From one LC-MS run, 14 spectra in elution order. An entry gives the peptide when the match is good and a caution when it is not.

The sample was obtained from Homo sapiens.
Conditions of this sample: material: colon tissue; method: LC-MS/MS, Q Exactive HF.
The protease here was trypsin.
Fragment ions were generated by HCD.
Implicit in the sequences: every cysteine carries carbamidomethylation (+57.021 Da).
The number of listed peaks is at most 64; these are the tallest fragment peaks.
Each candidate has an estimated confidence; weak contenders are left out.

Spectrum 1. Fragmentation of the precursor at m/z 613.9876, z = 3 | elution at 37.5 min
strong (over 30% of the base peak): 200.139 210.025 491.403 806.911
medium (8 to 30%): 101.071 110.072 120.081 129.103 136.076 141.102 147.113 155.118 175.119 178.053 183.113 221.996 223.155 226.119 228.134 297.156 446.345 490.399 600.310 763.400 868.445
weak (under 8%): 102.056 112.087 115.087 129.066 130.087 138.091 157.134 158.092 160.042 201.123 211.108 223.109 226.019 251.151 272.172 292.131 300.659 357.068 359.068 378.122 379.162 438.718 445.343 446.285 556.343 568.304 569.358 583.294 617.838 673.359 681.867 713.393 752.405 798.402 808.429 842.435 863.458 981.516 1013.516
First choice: NLSYQVHREIPQAER [0.99]
Protein's organism: Homo sapiens | Observed mass: 1838.941 Da
Annotation: {"101.071": "immonium Q", "102.056": "immonium E", "110.072": "immonium H", "112.087": "immonium R-NH3", "136.076": "immonium Y", "158.092": "y1-NH3", "175.119": "y1", "183.113": "internal-LS-H2O", "200.139": "a2", "201.123": "internal-LS", "211.108": "b2-NH3", "226.119": "internal-PQ", "228.134": "b2", "292.131": "internal-YQ", "297.156": "b3-H2O", "300.659": "y5++", "379.162": "internal-SYQ", "568.304": "y9++", "600.310": "y5", "617.838": "y10++", "673.359": "y11-NH3++", "681.867": "y11++", "713.393": "y6", "763.400": "y12++", "798.402": "y13-NH3++", "806.911": "y13++", "842.435": "y7", "863.458": "y14++", "981.516": "y8-NH3"}

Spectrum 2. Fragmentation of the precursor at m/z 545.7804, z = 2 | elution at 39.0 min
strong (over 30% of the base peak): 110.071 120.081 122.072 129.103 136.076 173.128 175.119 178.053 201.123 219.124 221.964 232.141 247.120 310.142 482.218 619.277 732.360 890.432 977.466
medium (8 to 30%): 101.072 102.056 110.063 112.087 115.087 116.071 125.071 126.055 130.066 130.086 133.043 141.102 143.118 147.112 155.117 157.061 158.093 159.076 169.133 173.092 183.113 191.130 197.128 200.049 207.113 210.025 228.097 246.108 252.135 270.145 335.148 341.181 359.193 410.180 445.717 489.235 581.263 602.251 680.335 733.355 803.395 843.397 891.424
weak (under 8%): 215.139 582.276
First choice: ISSALHFCR [0.90]
Protein's organism: Homo sapiens | Observed mass: 1089.546 Da
Annotation: {"110.071": "immonium H", "112.087": "immonium R-NH3", "120.081": "immonium F", "133.043": "immonium C(cam)", "158.093": "y1-NH3", "159.076": "internal-SA", "173.128": "a2", "175.119": "y1", "183.113": "b2-H2O", "201.123": "b2", "228.097": "internal-SSA-H2O", "246.108": "internal-SSA", "270.145": "b3-H2O", "310.142": "y4++", "335.148": "y2", "341.181": "b4-H2O", "359.193": "b4", "445.717": "y7++", "482.218": "y3", "489.235": "y8++", "602.251": "y4-NH3", "619.277": "y4", "732.360": "y5", "803.395": "y6", "890.432": "y7", "977.466": "y8"}

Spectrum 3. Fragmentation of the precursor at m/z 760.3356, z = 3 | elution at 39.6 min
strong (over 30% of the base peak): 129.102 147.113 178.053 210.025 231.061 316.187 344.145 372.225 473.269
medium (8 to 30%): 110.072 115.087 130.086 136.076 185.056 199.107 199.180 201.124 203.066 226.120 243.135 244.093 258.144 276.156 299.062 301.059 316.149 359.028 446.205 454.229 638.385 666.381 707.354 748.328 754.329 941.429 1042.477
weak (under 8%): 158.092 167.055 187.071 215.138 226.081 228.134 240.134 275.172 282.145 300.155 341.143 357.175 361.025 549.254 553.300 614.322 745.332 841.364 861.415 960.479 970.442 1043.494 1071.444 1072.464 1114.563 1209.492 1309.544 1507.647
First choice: DDIIEN(+0.98)APTTHTEEYSGEEK [0.65] / DDIIENAPTTHTEEYSGEEK selected as M+1 [0.25]
The 1 Da shift has two readings: isotope or deamidation.
Protein's organism: Homo sapiens | Observed mass: 2277.985 Da
Annotation, taking the likeliest candidate: {"110.072": "immonium H", "129.102": "y1-H2O", "130.086": "y1-NH3", "136.076": "immonium Y", "147.113": "y1", "203.066": "a2", "231.061": "b2", "258.144": "y2-H2O", "276.156": "y2", "282.145": "internal-PTT-H2O", "300.155": "internal-PTT", "316.149": "a3", "344.145": "b3", "549.254": "y5", "745.332": "y13-H2O++", "754.329": "y13++", "841.364": "y7", "970.442": "b9", "1071.444": "y9", "1309.544": "y11", "1507.647": "y13"}

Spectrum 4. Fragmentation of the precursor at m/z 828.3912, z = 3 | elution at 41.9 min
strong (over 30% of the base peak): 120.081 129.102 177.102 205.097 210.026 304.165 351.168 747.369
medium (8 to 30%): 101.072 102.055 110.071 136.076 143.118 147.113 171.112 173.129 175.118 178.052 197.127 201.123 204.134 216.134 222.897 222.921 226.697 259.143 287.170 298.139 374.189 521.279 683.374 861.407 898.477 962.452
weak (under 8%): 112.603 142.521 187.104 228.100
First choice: GFVASSKPSNGCSELTNPEAVM(+15.99)GK [0.90]
Protein's organism: Homo sapiens | Observed mass: 2482.152 Da
Annotation: {"102.055": "immonium E", "120.081": "immonium F", "129.102": "y1-H2O", "143.118": "internal-VA-CO", "147.113": "y1", "171.112": "internal-VA", "177.102": "a2", "187.104": "y2-NH3", "204.134": "y2", "205.097": "b2", "216.134": "internal-SK", "287.170": "y3-CH4SO", "298.139": "internal-PEA", "304.165": "b3", "351.168": "y3", "374.189": "y7++", "521.279": "y5", "683.374": "y7-CH4SO", "747.369": "y7", "861.407": "y8", "962.452": "y9"}

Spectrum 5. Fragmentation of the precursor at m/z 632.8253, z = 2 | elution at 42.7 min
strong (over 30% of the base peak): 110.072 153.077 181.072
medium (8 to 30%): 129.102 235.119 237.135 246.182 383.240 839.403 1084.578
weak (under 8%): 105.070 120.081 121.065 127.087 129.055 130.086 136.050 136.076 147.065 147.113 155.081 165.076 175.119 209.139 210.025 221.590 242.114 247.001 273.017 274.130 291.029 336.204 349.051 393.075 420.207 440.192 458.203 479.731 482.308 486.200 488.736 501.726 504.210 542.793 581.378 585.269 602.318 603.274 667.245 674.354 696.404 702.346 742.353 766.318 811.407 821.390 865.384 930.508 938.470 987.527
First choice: (+43.01)-HPGSFDVVHVK [0.99]
Observed mass: 1263.636 Da
Annotation: {"110.072": "immonium H", "120.081": "immonium F", "127.087": "internal-PG-CO", "129.102": "y1-H2O", "130.086": "y1-NH3", "147.113": "y1", "153.077": "a1", "155.081": "internal-PG", "181.072": "b1", "209.139": "internal-VH-CO", "237.135": "internal-VH", "242.114": "internal-PGS", "246.182": "y2", "336.204": "internal-VVH", "383.240": "y3", "482.308": "y4", "504.210": "internal-PGSFD", "542.793": "y10++", "581.378": "y5", "603.274": "internal-PGSFDV", "696.404": "y6", "930.508": "y8", "987.527": "y9", "1084.578": "y10"}

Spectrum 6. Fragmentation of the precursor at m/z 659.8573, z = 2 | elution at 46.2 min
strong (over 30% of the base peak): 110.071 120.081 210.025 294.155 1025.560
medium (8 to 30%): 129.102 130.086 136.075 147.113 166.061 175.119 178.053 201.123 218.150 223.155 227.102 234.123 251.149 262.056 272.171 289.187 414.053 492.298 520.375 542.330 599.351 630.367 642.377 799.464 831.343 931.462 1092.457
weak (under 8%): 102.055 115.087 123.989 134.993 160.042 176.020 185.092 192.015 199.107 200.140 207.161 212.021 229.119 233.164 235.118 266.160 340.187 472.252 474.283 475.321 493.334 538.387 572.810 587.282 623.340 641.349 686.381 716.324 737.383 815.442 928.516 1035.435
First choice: (+43.01)-LHPELSGPGVAAK [0.99]
Protein's organism: Homo sapiens | Observed mass: 1317.700 Da
Annotation: {"102.055": "immonium E", "110.071": "immonium H", "129.102": "a1", "130.086": "y1-NH3", "147.113": "y1", "199.107": "internal-PE-CO", "200.140": "y2-H2O", "201.123": "y2-NH3", "218.150": "y2", "227.102": "internal-PE", "235.118": "internal-HP", "266.160": "a2", "289.187": "y3", "294.155": "b2", "340.187": "internal-PEL", "542.330": "y6", "572.810": "y12-H2O++", "599.351": "y7", "686.381": "y8", "799.464": "y9", "928.516": "y10", "931.462": "b9", "1025.560": "y11"}

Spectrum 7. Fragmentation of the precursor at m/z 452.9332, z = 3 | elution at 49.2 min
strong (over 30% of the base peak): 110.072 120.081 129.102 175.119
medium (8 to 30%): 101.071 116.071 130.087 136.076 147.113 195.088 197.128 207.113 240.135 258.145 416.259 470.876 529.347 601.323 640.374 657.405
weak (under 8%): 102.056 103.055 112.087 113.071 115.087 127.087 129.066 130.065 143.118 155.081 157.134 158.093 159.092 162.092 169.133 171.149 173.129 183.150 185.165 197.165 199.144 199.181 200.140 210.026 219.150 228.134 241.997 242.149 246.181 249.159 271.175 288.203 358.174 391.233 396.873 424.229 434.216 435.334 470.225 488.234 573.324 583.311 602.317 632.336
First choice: KETEIVQLQIR [0.99]
Protein's organism: Homo sapiens | Observed mass: 1355.778 Da
Annotation: {"101.071": "immonium Q", "102.056": "immonium E", "112.087": "immonium R-NH3", "158.093": "y1-NH3", "175.119": "y1", "240.135": "b2-H2O", "258.145": "b2", "271.175": "y2-NH3", "288.203": "y2", "416.259": "y3", "470.225": "b4-H2O", "488.234": "b4", "529.347": "y4", "573.324": "a5", "583.311": "b5-H2O", "601.323": "b5", "640.374": "y5-NH3", "657.405": "y5"}

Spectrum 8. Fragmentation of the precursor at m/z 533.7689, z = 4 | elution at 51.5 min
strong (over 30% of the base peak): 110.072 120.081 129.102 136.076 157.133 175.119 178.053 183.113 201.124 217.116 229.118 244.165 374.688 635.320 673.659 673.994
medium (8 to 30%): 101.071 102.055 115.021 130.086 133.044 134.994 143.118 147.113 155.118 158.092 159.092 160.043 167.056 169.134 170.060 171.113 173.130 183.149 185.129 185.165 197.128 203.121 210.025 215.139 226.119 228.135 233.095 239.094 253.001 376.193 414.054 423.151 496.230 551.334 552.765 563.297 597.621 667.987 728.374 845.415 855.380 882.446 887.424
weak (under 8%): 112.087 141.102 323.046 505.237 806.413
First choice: IDLERLQCLNESREGSGR [0.99]
Protein's organism: Homo sapiens | Observed mass: 2131.046 Da
Annotation: {"101.071": "immonium Q", "102.055": "immonium E", "112.087": "immonium R-NH3", "133.044": "immonium C(cam)", "158.092": "y1-NH3", "175.119": "y1", "201.124": "a2", "229.118": "b2", "374.688": "y7++", "376.193": "y4", "496.230": "y9++", "505.237": "y5", "597.621": "y15+++", "635.320": "y16+++", "673.659": "y17+++", "673.994": "y17+++ 13C", "887.424": "y15-NH3++"}

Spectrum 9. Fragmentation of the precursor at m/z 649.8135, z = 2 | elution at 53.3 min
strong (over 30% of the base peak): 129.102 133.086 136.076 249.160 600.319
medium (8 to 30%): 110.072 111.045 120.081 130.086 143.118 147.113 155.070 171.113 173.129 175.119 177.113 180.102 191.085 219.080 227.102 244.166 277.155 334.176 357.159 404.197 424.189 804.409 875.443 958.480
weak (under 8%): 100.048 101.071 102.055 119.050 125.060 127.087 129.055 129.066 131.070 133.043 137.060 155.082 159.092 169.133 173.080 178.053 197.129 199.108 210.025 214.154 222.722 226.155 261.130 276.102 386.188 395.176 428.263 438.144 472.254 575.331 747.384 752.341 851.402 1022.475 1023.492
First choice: YIM(+15.99)AGFPVCPK [0.90]
Protein's organism: Homo sapiens | Observed mass: 1297.612 Da
Annotation: {"101.071": "internal-AG-CO", "120.081": "immonium F", "129.066": "internal-AG", "129.102": "y1-H2O", "130.086": "y1-NH3", "133.043": "immonium C(cam)", "136.076": "immonium Y", "147.113": "y1", "169.133": "internal-PV-CO", "191.085": "internal-M(+15.99)A-CO", "197.129": "internal-PV", "219.080": "internal-M(+15.99)A", "226.155": "y2-H2O", "244.166": "y2", "249.160": "a2", "276.102": "internal-M(+15.99)AG", "277.155": "b2", "357.159": "internal-PVC", "386.188": "y3-H2O", "404.197": "y3", "424.189": "b3", "600.319": "y5", "747.384": "y6", "804.409": "y7", "875.443": "y8", "958.480": "y9-CH4SO", "1022.475": "y9"}

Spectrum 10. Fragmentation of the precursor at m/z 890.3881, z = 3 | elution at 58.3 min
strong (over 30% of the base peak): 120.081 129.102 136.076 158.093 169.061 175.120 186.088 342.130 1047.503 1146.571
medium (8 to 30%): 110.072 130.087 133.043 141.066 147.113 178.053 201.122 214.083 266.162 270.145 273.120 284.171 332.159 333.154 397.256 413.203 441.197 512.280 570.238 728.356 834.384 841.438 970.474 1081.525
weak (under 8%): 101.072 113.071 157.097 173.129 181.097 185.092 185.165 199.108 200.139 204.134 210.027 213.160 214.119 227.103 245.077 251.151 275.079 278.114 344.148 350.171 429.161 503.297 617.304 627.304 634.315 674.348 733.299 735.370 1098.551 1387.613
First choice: NASPEDVEYYNCQQELTDDLHK selected as M+1 [0.85]
Protein's organism: Homo sapiens | Observed mass: 2668.142 Da (M+1 peak)
Annotation: {"101.072": "immonium Q", "110.072": "immonium H", "129.102": "y1-H2O", "130.087": "y1-NH3", "133.043": "immonium C(cam)", "136.076": "immonium Y", "147.113": "y1", "157.097": "internal-SP-CO", "158.093": "a2", "169.061": "b2-NH3", "185.092": "internal-SP", "186.088": "b2", "199.108": "internal-PE-CO", "227.103": "internal-PE", "245.077": "internal-ED", "251.151": "internal-LH", "266.162": "y2-H2O", "273.120": "b3", "275.079": "internal-NC", "278.114": "internal-YN", "284.171": "y2", "342.130": "internal-PED", "397.256": "y3", "429.161": "internal-SPED", "441.197": "internal-PEDV", "512.280": "y4", "570.238": "internal-PEDVE", "627.304": "y5", "728.356": "y6", "733.299": "internal-PEDVEY", "841.438": "y7", "970.474": "y8", "1081.525": "y9-NH3", "1098.551": "y9"}

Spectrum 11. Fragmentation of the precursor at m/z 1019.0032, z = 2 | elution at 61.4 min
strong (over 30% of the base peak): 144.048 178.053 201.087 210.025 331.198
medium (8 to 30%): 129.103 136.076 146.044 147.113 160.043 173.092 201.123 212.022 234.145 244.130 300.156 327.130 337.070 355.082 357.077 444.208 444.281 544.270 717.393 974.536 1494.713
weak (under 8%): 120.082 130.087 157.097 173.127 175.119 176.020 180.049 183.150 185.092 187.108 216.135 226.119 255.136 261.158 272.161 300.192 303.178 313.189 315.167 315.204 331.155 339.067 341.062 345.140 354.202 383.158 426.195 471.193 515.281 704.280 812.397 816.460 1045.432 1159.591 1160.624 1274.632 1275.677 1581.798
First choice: AEVSGVGYDGQGTVCLLPSK [0.99]
Protein's organism: Homo sapiens | Observed mass: 2035.992 Da
Annotation: {"129.103": "y1-H2O", "130.087": "y1-NH3", "136.076": "immonium Y", "147.113": "y1", "157.097": "internal-GV", "173.092": "a2", "173.127": "internal-TV-CO", "185.092": "internal-PS", "187.108": "internal-VS", "201.087": "b2", "201.123": "internal-TV", "216.135": "y2-H2O", "226.119": "internal-VSG-H2O", "234.145": "y2", "244.130": "internal-VSG", "272.161": "a3", "300.156": "b3", "313.189": "y3-H2O", "331.198": "y3", "426.195": "b5-H2O", "444.208": "b5", "444.281": "y4", "717.393": "y6", "816.460": "y7", "974.536": "y9", "1274.632": "y12", "1494.713": "y14"}

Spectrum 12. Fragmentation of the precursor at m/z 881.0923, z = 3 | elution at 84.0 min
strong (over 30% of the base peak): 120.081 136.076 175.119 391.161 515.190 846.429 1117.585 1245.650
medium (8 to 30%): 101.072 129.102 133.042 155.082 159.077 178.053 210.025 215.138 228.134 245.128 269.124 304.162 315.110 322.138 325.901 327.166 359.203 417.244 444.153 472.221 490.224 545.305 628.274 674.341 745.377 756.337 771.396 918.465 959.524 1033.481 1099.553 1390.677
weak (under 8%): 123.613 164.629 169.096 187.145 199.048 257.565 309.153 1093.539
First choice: SAYSVFNPGCEAIQGTLTAEQLER [0.99]
Protein's organism: Homo sapiens | Observed mass: 2640.255 Da
Annotation: {"101.072": "immonium Q", "120.081": "immonium F", "133.042": "immonium C(cam)", "136.076": "immonium Y", "155.082": "internal-PG", "159.077": "b2", "175.119": "y1", "187.145": "internal-TL-CO", "215.138": "internal-TL", "269.124": "internal-NPG", "304.162": "y2", "315.110": "internal-PGC", "322.138": "b3", "391.161": "b4-H2O", "417.244": "y3", "444.153": "internal-PGCE", "490.224": "b5-H2O", "515.190": "internal-PGCEA", "545.305": "y4", "628.274": "internal-PGCEAI", "674.341": "y5", "745.377": "y6", "771.396": "y14-NH3++", "846.429": "y7", "959.524": "y8", "1099.553": "y10-H2O", "1117.585": "y10", "1245.650": "y11"}

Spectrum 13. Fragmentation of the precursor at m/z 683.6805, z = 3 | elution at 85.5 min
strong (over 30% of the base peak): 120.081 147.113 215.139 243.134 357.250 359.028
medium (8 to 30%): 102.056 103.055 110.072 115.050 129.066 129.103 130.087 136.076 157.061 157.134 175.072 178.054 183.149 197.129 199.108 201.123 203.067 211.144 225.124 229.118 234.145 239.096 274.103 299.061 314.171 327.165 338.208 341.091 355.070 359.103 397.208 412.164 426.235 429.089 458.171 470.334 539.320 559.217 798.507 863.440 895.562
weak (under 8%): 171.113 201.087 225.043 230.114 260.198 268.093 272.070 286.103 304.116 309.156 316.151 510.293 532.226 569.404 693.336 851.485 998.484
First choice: ECSVTSDLDFPTQVIPLK [0.90]
Protein's organism: Homo sapiens | Observed mass: 2048.020 Da
Annotation: {"102.056": "a1", "120.081": "immonium F", "129.103": "y1-H2O", "130.087": "y1-NH3", "147.113": "y1", "260.198": "y2", "272.070": "b2-H2O", "286.103": "internal-TSD-H2O", "304.116": "internal-TSD", "309.156": "internal-PTQ-H2O", "316.151": "internal-SDL", "327.165": "internal-PTQ", "357.250": "y3", "359.103": "b3-H2O", "426.235": "internal-PTQV", "458.171": "b4-H2O", "470.334": "y4", "539.320": "internal-PTQVI", "559.217": "b5-H2O", "569.404": "y5", "798.507": "y7", "895.562": "y8"}

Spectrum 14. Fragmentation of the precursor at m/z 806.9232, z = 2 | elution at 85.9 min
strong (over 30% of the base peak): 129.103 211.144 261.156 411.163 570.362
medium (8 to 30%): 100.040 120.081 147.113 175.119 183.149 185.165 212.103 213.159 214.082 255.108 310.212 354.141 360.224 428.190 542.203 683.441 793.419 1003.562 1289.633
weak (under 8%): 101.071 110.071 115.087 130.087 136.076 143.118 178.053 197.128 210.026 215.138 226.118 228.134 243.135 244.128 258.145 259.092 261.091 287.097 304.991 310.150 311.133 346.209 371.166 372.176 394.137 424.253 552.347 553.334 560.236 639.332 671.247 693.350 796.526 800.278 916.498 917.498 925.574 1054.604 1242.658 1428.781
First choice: (+43.01)-GNRGMEELIPLVNK [0.90]
Protein's organism: Homo sapiens | Observed mass: 1611.832 Da
Annotation: {"129.103": "y1-H2O", "130.087": "y1-NH3", "147.113": "y1", "244.128": "y2-NH3", "261.156": "y2", "310.212": "internal-PLV", "360.224": "y3", "372.176": "internal-EEL", "424.253": "internal-PLVN", "553.334": "y5-NH3", "570.362": "y5", "671.247": "b6-NH3", "683.441": "y6", "796.526": "y7", "925.574": "y8", "1054.604": "y9", "1242.658": "y11"}